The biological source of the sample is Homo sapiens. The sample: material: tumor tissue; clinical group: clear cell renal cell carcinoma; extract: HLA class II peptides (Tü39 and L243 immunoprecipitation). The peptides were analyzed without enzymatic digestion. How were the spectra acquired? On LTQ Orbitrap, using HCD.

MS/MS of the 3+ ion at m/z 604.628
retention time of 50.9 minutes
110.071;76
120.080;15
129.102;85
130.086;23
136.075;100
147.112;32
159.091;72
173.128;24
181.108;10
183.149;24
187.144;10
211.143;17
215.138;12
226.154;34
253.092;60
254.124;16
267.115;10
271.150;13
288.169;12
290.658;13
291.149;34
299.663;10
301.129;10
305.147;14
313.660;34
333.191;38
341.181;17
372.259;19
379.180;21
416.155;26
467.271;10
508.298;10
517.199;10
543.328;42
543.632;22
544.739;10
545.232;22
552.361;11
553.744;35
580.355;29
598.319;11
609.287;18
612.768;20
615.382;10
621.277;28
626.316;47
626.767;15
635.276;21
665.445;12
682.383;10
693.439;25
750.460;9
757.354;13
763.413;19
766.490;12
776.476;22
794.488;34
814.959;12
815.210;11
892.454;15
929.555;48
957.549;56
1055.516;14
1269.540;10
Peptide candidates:
1. QGRFHMYEGYPLWK | 99%
Modified residues: none
Theoretical neutral mass: 1810.8613 Da
Matched intensity: 54%
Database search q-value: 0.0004
Organism: Homo sapiens
Neutral mass: 1810.862 Da
Residues whose order the peaks leave open: Q1-H5, P11-L12
Annotation:
110.071;76 [imm H]
120.080;15 [imm F]
129.102;85 [y1-H2O]
130.086;23 [y1-NH3]
136.075;100 [imm Y]
147.112;32 [y1]
159.091;72 [imm W]
173.128;24 [?]
181.108;10 [?]
183.149;24 [int(PL-CO)]
187.144;10 [?]
211.143;17 [int(PL)]
215.138;12 [?]
226.154;34 [?]
253.092;60 [?]
254.124;16 [?]
267.115;10 [?]
271.150;13 [?]
288.169;12 [?]
290.658;13 [?]
291.149;34 [?]
299.663;10 [?]
301.129;10 [?]
305.147;14 [b5-NH3²⁺]
313.660;34 [b5²⁺]
333.191;38 [y2]
341.181;17 [?]
372.259;19 [?]
379.180;21 [b6²⁺]
416.155;26 [?]
467.271;10 [?]
508.298;10 [?]
517.199;10 [?]
543.328;42 [y4]
543.632;22 [?]
544.739;10 [b9-H2O²⁺]
545.232;22 [b9-NH3²⁺]
552.361;11 [?]
553.744;35 [b9²⁺]
580.355;29 [?]
598.319;11 [a5]
609.287;18 [b5-NH3]
612.768;20 [?]
615.382;10 [?]
621.277;28 [?]
626.316;47 [b5]
626.767;15 [b10-NH3²⁺]
635.276;21 [b10²⁺]
665.445;12 [?]
682.383;10 [?]
693.439;25 [?]
750.460;9 [?]
757.354;13 [b6]
763.413;19 [y6]
766.490;12 [?]
776.476;22 [?]
794.488;34 [?]
814.959;12 [?]
815.210;11 [?]
892.454;15 [y7]
929.555;48 [?]
957.549;56 [?]
1055.516;14 [y8]
1269.540;10 [b10]